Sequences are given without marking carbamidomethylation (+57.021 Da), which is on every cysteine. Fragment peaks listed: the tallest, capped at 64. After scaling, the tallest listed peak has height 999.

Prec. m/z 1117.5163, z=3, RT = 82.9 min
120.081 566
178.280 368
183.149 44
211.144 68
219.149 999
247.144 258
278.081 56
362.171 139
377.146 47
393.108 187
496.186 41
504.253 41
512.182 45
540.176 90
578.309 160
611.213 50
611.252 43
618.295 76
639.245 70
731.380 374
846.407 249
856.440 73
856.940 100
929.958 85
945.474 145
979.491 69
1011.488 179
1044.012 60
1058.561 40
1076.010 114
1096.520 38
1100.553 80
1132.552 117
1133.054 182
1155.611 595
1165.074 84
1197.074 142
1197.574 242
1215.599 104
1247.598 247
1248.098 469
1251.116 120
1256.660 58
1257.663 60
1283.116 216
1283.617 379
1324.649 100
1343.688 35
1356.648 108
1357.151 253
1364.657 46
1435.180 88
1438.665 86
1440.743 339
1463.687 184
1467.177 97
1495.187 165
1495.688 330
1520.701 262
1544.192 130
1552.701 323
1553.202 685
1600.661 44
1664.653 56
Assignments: imm. F = 120.081 | int. PL-CO = 183.149 | int. PL = 211.144 | a2 = 219.149 | b2 = 247.144 | int. GGM(+31.99) = 278.081 | b3 = 362.171 | int. DGGM(+31.99) = 393.108 | y4 = 504.253 | y10(2+) = 578.309 | a6 = 611.252 | y5 = 618.295 | b6 = 639.245 | y6 = 731.380 | y7 = 846.407 | y15(2+) = 856.440 | y15(2+) isotope = 856.940 | y16(2+) = 929.958 | y8 = 945.474 | y17-CH4SO(2+) = 979.491 | y17(2+) = 1011.488 | y18-CH4SO(2+) = 1044.012 | y9 = 1058.561 | y18(2+) = 1076.010 | y19-CH4SO(2+) = 1100.553 | y19(2+) = 1132.552 | y19(2+) isotope = 1133.054 | y10 = 1155.611 | y20-CH4SO(2+) = 1165.074 | y20(2+) = 1197.074 | y20(2+) isotope = 1197.574 | y21-CH4SO(2+) = 1215.599 | y21(2+) = 1247.598 | y21(2+) isotope = 1248.098 | y22-CH4SO(2+) = 1251.116 | y11 = 1256.660 | y11 isotope = 1257.663 | y22(2+) = 1283.116 | y22(2+) isotope = 1283.617 | y23-CH4SO(2+) = 1324.649 | y12 = 1343.688 | y23(2+) = 1356.648 | y23(2+) isotope = 1357.151 | y13 = 1440.743 | y26(2+) = 1495.187 | y26(2+) isotope = 1495.688 | y27-CH4SO(2+) = 1520.701 | y27-NH3(2+) = 1544.192 | y27(2+) = 1552.701 | y27(2+) isotope = 1553.202
Best match: FVDGGM(+31.99)FATELEYM(+15.99)RDPSTPLVDLNSNQR (85%)
Formula: C143H220N38O51S2
Calculated monoisotopic mass: 3349.5231 Da
Mass error: +1.2 ppm
Backbone bonds with an ion: 21 of 28
Organism: Homo sapiens
Observed mass: 3349.527 Da

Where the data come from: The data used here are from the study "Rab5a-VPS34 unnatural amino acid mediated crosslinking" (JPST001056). The sample under study is from Homo sapiens. Recombinant Rab5a(Q79L, S84BrCO6K)-GTP incubated with VPS34 or complex II; crosslinked product excised from SDS-PAGE gel (~126 kDa), in-gel digested; LC-MS/MS on Orbitrap Fusion Lumos for crosslink identification. Cleaved with trypsin. Instrument used: Orbitrap Fusion Lumos.